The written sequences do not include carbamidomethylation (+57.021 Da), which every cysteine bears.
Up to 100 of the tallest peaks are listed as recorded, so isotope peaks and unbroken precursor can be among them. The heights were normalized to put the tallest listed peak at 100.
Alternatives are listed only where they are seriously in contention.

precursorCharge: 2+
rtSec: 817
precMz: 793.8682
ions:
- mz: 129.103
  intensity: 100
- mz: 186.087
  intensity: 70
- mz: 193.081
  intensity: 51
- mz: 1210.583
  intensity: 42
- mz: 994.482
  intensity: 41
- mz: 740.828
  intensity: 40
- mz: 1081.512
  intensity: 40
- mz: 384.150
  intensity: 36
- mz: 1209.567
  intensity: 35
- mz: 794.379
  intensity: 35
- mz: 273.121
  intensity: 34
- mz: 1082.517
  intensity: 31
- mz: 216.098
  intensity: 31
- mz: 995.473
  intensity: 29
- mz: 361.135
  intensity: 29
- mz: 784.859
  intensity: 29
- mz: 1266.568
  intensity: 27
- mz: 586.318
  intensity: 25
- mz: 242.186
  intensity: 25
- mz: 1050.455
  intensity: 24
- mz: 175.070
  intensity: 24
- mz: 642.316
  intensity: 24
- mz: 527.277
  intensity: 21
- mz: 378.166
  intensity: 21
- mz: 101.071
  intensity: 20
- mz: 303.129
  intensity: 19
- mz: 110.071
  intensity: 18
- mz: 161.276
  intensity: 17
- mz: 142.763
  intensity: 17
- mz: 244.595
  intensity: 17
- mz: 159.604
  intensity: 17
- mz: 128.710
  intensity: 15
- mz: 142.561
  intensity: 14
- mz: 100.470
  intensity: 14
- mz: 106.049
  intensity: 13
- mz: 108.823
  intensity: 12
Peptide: LKEQSSSSFSQGQSS
Assignment confidence: 0.99
Mods: none; Calculated mass: 1585.7220 Da; Intensity explained: 39%; Protein: Keratin, type I cytoskeletal 16 (KRT16, P08779); Protein positions: 459-473; Species: Homo sapiens; Precursor neutral mass: 1585.722 Da; Cleavage: one end was not made by the enzyme; Stretches of unproven order: L1-K2, E3-S5, S6-F9, G12-Q13
Peak assignments: y2 (193.08); b9 (994.48); b10 (1081.51); b11 (1209.57); int SQG (273.12); b10 iso1 (1082.52); y4-NH3 (361.14); prec-H2O++ (784.86); b5 (586.32); b2 (242.19); y2-H2O (175.07); Q immonium (101.07); y3-H2O (303.13); y1 (106.05)

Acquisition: Origin (species): Homo sapiens. Recorded for this sample: material: sperm; extract: acid-extracted protamines, gel bands of protamine 1 and 2. The enzyme used for digestion was trypsin. The data come from Orbitrap Fusion Lumos.